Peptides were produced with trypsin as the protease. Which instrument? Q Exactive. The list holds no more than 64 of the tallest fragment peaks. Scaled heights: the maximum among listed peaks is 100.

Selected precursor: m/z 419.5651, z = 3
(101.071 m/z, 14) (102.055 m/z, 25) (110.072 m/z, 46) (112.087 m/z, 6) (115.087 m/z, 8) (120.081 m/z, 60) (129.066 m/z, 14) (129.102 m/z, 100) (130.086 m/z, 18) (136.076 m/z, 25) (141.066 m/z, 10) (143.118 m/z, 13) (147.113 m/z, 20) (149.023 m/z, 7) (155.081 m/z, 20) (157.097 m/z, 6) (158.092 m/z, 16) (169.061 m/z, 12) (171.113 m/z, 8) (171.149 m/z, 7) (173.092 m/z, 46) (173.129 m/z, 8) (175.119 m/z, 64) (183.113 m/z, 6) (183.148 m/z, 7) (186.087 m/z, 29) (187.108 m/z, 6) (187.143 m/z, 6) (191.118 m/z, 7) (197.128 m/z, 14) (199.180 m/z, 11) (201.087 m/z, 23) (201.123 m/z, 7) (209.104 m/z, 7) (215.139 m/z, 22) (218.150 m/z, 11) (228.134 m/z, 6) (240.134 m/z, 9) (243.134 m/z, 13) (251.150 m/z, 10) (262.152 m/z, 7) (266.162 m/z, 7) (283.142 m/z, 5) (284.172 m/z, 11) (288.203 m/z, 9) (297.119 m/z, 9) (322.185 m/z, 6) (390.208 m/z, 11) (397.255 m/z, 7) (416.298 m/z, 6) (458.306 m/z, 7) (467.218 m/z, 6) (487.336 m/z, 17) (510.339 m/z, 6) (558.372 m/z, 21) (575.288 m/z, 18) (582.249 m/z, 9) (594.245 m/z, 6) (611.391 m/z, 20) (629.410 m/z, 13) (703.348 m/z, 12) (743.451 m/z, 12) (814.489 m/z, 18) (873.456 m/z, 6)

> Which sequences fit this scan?
1. GQVVGLGAGQQSR (90%)

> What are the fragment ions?
imm(Q) 101.071, imm(R-NH3) 112.087, a_2 158.092, b_2-NH3 169.061, y_1 175.119, b_2 186.087, y_2 262.152, y_3 390.208, y_5 575.288, y_7 703.348, y_9 873.456

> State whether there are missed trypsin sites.
None.

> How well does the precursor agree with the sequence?
The error is +8.1 ppm, given a calculated m/z of 419.5617.